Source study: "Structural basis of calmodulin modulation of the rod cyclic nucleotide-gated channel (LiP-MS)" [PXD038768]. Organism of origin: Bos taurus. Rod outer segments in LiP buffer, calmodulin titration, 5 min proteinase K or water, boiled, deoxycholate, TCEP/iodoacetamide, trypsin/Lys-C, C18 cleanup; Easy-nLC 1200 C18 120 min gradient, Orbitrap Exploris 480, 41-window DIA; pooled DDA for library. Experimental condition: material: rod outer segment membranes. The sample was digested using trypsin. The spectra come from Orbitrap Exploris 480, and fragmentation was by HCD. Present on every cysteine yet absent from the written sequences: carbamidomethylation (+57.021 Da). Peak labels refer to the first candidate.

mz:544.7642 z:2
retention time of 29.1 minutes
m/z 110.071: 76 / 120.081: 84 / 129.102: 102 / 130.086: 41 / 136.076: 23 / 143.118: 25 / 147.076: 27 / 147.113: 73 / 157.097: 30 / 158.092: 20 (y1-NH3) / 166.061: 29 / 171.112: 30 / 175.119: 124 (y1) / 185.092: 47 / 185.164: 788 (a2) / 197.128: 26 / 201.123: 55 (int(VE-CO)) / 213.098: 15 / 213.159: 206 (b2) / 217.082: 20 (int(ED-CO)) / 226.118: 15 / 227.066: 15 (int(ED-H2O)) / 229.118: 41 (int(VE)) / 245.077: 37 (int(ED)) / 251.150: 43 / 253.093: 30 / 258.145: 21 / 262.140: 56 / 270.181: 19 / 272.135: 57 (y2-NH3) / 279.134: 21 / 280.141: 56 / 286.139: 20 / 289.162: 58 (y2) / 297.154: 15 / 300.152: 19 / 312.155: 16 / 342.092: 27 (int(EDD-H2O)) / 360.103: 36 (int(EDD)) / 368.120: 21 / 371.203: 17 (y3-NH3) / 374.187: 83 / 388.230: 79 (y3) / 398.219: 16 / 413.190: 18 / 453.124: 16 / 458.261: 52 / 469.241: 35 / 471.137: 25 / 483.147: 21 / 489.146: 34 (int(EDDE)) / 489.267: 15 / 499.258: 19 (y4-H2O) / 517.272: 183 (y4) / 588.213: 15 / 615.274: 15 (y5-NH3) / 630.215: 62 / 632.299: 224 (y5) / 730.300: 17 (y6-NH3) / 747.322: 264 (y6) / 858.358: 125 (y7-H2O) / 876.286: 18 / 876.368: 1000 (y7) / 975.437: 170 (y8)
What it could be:
1) LVEDDEVNR (prob. 99%)
Modified residues: none | Formula: C44H73N13O19 | Mass error: -0.7 ppm | Intensity explained: 73% | Bonds covered: 8 of 8 | Precursor neutral mass: 1087.514 Da | Residues the ladder does not order: none